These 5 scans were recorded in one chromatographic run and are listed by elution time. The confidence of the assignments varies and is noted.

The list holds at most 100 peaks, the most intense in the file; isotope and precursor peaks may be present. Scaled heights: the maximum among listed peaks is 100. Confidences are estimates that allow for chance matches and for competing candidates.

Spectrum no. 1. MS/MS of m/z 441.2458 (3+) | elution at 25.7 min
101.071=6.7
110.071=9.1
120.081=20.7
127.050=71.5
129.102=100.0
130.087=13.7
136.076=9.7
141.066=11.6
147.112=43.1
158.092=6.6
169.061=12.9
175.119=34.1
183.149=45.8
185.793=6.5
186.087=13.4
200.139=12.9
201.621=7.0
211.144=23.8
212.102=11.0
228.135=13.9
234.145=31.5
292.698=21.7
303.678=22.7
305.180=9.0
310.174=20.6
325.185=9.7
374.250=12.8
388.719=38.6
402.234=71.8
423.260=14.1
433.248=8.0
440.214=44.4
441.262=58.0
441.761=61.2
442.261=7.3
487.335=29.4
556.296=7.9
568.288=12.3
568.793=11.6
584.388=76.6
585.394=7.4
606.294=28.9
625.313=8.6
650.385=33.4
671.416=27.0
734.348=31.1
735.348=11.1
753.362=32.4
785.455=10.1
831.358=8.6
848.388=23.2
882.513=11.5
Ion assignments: 175.119 = y1 | 374.250 = y3 | 487.335 = y4 | 584.388 = y5 | 292.698 = y5++ | 671.416 = y6 | 785.455 = y7 | 882.513 = y8 | 556.296 = y10++ | 211.144 = b2 | 325.185 = b3 | 158.092 = y1-NH3 | 433.248 = y8-NH3++ | 183.149 = a2 | 440.214 = internal LNDP | 585.394 = y5 iso1
Possible identities:
1. PLNDPNSPLAKR, 0.99
Formula: C57H96N18O18; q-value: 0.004; Precursor neutral mass: 1320.716 Da; Peptide ends: one end was not made by the enzyme

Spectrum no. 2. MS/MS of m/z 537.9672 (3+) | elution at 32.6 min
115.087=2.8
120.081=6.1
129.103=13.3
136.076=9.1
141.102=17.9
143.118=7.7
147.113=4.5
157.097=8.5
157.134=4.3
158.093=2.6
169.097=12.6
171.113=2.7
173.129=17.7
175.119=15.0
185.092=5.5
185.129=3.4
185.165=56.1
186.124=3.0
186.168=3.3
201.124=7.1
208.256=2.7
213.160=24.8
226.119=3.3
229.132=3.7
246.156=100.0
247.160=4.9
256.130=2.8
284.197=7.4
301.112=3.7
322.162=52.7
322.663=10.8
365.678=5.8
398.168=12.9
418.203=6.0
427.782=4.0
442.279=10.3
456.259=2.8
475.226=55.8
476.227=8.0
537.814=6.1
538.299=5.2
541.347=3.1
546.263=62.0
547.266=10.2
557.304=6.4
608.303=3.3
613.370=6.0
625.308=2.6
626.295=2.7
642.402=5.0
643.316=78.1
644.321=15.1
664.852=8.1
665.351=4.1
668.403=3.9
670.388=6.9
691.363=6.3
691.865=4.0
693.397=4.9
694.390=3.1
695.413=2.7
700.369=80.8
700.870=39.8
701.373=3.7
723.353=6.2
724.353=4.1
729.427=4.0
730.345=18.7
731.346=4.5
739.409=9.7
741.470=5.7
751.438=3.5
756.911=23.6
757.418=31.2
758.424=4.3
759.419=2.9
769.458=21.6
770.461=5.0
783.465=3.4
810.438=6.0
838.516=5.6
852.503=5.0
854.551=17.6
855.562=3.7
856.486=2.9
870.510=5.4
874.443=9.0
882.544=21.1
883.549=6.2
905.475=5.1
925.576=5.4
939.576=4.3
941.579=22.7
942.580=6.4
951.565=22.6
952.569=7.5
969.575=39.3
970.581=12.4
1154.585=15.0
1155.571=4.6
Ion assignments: no assignments
Possible identities: unknown
Precursor neutral mass: 1610.880 Da

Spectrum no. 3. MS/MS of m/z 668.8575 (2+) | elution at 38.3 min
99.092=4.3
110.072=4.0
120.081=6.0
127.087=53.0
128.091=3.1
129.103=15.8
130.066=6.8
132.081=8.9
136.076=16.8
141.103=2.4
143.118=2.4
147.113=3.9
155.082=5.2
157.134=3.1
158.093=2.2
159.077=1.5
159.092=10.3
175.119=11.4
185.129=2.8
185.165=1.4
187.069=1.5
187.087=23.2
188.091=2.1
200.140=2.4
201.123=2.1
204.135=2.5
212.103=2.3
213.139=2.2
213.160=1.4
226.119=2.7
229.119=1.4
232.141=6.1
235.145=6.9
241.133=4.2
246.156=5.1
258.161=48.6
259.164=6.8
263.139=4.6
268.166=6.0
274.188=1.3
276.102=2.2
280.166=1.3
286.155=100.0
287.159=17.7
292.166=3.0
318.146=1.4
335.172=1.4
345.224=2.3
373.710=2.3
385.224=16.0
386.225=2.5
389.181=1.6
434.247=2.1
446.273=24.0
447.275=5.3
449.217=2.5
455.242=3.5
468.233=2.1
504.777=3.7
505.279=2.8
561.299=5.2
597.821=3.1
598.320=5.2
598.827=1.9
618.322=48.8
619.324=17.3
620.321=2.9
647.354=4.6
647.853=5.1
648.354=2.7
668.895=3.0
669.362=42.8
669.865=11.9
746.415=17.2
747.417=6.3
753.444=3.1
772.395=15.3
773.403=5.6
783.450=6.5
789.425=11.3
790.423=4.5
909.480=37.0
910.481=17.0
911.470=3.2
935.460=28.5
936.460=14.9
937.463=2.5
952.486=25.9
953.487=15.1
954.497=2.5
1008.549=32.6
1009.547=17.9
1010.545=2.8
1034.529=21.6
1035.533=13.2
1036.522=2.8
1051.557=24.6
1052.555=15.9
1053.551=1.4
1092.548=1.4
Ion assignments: no assignments
Possible identities: not identified
Precursor neutral mass: 1335.700 Da

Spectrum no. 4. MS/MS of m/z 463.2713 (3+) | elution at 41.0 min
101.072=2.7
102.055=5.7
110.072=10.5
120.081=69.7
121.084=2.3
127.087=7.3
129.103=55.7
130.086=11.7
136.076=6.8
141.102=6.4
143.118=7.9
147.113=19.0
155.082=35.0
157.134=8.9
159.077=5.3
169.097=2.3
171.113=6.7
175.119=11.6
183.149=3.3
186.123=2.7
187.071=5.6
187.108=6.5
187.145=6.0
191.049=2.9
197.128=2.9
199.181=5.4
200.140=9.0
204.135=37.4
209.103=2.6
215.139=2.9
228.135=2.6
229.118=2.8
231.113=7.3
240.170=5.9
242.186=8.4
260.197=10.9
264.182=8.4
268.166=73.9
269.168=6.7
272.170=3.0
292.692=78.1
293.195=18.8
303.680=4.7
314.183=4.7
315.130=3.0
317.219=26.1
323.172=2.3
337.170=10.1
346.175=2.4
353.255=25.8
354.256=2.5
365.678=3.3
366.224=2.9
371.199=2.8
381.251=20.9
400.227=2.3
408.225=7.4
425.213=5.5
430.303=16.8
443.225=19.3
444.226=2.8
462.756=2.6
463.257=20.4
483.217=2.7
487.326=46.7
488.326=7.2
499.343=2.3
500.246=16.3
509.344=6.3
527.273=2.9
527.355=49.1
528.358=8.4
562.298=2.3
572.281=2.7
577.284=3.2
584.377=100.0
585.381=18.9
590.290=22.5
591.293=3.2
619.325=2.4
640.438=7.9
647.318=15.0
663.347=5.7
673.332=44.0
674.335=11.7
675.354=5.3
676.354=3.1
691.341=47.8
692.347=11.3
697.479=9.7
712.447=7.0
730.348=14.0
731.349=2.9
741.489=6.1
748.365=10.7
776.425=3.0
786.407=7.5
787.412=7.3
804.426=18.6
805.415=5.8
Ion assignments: 204.135 = y1 | 317.219 = y2 | 430.303 = y3 | 487.326 = y4 | 584.377 = y5 | 292.692 = y5++ | 186.123 = b2 | 314.183 = b4 | 443.225 = b5 | 590.290 = b6 | 691.341 = b7 | 346.175 = b7++ | 804.426 = b8 | 187.108 = y1-NH3 | 169.097 = b2-NH3 | 120.081 = b3-H2O++ | 425.213 = b5-H2O | 572.281 = b6-H2O | 673.332 = b7-H2O | 337.170 = b7-H2O++ | 562.298 = a6 | 663.347 = a7 | 127.087 = internal PG-CO | 143.118 = internal GL-CO | 155.082 = internal PG | 159.077 = internal GE-CO | 171.113 = internal GL | 187.071 = internal GE | 187.145 = internal TL-CO | 197.128 = internal TL-H2O | 215.139 = internal TL | 268.166 = internal LPG | 315.130 = internal GAGE | 381.251 = internal LPGL | 102.055 = Imm-E | 269.168 = internal LPG iso1 | 293.195 = y5++ iso1 | 444.226 = b5 iso1 | 488.326 = y4 iso1 | 585.381 = y5 iso1 | 591.293 = b6 iso1 | 674.335 = b7-H2O iso1 | 692.347 = b7 iso1
Possible identities:
1. KGAGEFTLPGLLK[+57.0215], 0.35
2. KGAGE[+57.0215]FTLPGLLK, 0.10
3. something unlisted, 0.55
The site of the modification is ambiguous.
Precursor neutral mass: 1386.792 Da

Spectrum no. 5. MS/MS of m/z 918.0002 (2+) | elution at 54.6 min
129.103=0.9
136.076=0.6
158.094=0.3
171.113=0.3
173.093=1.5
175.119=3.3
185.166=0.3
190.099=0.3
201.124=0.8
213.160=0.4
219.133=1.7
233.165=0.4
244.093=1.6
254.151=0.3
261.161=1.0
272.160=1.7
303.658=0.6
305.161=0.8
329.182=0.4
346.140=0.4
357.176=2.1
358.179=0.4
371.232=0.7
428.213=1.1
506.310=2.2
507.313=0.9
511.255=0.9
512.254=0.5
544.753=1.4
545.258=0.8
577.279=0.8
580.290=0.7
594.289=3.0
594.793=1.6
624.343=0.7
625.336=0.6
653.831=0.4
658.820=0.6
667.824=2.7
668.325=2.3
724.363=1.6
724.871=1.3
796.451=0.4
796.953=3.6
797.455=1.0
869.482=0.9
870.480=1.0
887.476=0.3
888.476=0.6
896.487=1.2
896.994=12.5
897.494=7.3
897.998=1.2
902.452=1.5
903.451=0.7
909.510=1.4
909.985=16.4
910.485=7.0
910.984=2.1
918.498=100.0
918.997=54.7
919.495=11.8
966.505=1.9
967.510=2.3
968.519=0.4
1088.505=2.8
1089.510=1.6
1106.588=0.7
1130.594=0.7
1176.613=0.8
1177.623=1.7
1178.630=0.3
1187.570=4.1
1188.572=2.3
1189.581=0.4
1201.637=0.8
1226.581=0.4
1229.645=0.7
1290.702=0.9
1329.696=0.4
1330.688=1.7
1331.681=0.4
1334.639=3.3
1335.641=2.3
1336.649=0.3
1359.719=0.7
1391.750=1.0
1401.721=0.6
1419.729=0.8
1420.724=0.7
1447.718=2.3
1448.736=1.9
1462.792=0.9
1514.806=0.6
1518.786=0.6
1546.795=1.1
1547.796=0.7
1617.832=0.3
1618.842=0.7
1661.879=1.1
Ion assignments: 175.119 = y1 | 506.310 = y4 | 966.505 = y8 | 796.451 = y14++ | 244.093 = b2 | 357.176 = b3 | 428.213 = b4 | 869.482 = b8 | 1329.696 = b12 | 158.094 = y1-NH3 | 305.161 = y2-NH3 | 1176.613 = y10-NH3 | 511.255 = b5-H2O | 624.343 = b6-H2O | 329.182 = a3 | 136.076 = Imm-Y | 358.179 = b3 iso1 | 507.313 = y4 iso1 | 512.254 = b5-H2O iso1
Possible identities:
1. [+43.0058]-AELATIARPYAEALFR, 0.40
2. something unlisted, 0.60
Precursor neutral mass: 1833.986 Da

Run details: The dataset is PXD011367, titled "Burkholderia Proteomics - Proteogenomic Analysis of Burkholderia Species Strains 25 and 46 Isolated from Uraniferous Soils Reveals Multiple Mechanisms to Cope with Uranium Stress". Sample source (organism): Burkholderia sp. H5.7(2011). The sample: strain: SRS-46; genome: SAMN08567954; material: cells; treatment: untreated (no uranium); dose: 0 µM uranium; time: 1 day; medium: 4 M medium with 0.04% yeast extract. The protease used was trypsin. Instrument used: Q Exactive.